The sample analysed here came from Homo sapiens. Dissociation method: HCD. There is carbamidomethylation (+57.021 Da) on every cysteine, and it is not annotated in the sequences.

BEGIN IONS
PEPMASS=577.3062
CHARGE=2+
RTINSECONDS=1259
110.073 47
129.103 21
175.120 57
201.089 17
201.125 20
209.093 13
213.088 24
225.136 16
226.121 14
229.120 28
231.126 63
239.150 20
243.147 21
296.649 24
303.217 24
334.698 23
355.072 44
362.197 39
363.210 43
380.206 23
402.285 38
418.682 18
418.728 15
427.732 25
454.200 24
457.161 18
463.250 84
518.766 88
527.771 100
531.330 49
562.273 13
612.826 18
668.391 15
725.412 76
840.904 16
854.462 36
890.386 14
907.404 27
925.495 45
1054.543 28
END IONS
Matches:
* VEAEGHEVKR - very strong, 99%
Modified residues: none | Intensity explained: 65% | Observed mass: 1152.598 Da
Assigned peaks:
| m/z | ion |
|---|---|
| 110.073 | imm(H) |
| 175.120 | y(1) |
| 201.089 | int. EA |
| 201.125 | a(2) |
| 229.120 | b(2) |
| 303.217 | y(2) |
| 334.698 | y(5)(2+) |
| 363.210 | y(6)(2+) |
| 402.285 | y(3) |
| 418.728 | y(7)-H2O(2+) |
| 427.732 | y(7)(2+) |
| 463.250 | y(8)(2+) |
| 518.766 | y(9)-H2O(2+) |
| 527.771 | y(9)(2+) |
| 531.330 | y(4) |
| 668.391 | y(5) |
| 725.412 | y(6) |
| 854.462 | y(7) |
| 925.495 | y(8) |
| 1054.543 | y(9) |